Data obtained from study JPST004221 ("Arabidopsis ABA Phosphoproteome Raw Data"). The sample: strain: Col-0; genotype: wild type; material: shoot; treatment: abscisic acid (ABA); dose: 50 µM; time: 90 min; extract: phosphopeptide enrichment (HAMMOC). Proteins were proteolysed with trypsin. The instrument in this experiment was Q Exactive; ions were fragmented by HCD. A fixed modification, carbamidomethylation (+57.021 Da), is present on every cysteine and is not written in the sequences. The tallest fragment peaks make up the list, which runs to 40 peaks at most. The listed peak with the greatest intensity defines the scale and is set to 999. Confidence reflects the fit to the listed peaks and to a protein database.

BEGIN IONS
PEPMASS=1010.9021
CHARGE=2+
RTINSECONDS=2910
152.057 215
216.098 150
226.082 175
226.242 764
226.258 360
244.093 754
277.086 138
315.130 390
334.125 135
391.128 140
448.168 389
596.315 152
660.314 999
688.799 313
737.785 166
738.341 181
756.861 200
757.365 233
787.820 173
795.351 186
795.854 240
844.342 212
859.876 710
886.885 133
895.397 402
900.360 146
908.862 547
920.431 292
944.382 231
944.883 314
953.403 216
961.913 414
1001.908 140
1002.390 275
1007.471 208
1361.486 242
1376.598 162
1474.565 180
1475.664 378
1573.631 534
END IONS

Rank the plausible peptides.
{"M[+15.9949]ENLRPYSGS[+79.9663]DQVNEAD": "90%", "M[+15.9949]ENLRPYS[+79.9663]GSDQVNEAD": "10%"}
The fragments leave the site open.

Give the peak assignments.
{"334.13": "y3", "448.17": "y4", "1361.49": "y12", "277.09": "b2", "391.13": "b3", "660.31": "b5", "757.37": "b6", "920.43": "b7", "1007.47": "b8", "1474.57": "b12", "737.79": "b12^2", "1573.63": "b13", "844.34": "b14^2", "908.86": "b15^2", "944.38": "b16^2", "596.32": "b5-CH4SO", "1376.60": "b12-H3PO4", "688.80": "b12-H3PO4^2", "1475.66": "b13-H3PO4", "795.35": "b14-H3PO4^2", "859.88": "b15-H3PO4^2", "895.40": "b16-H3PO4^2", "961.91": "prec-H3PO4^2", "1002.39": "prec-NH3^2", "216.10": "int(EN-CO)", "226.08": "int(EN-H2O)", "244.09": "int(EN)", "315.13": "int(NEA)", "795.85": "b14-H3PO4^2 iso1", "944.88": "b16^2 iso1"}